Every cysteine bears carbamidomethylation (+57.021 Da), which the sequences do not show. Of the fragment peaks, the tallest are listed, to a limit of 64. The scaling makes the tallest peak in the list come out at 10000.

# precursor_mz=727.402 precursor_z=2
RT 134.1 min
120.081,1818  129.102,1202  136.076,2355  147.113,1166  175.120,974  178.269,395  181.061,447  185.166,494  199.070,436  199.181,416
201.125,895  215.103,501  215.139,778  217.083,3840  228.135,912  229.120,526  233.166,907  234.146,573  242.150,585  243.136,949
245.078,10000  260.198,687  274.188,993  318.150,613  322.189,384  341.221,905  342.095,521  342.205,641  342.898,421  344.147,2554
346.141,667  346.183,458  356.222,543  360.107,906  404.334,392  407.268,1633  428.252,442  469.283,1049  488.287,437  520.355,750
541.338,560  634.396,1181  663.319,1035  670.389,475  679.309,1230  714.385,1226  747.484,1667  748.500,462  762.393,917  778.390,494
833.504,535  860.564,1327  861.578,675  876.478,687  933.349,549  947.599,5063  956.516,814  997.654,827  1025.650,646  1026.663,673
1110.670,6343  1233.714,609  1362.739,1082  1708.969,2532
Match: DEVYSLLNIFLK - 99%
Mods: none; Explained intensity: 60%; Cleavages seen: 10 of 11; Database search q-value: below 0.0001; Protein match: Biofilm operon icaADBC HTH-type negative transcriptional regulator IcaR (icaR, Q7A2K5); Species: Staphylococcus aureus; Residues the ladder does not order: D1-E2
Fragment matches: 120.08: immonium F; 129.10: y1-H2O; 136.08: immonium Y; 147.11: y1; 201.13: internal-SL; 217.08: a2; 228.14: internal-LN; 229.12: internal-EV; 245.08: b2; 260.20: y2; 341.22: internal-LLN; 344.15: b3; 407.27: y3; 428.25: internal-SLLN; 488.29: internal-LNIF; 520.36: y4; 634.40: y5; 747.48: y6; 860.56: y7; 947.60: y8; 1110.67: y9

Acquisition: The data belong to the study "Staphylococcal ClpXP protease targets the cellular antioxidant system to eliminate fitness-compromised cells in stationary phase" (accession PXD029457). The sample comes from Staphylococcus aureus. The protease here was trypsin. Run on Orbitrap Fusion Lumos.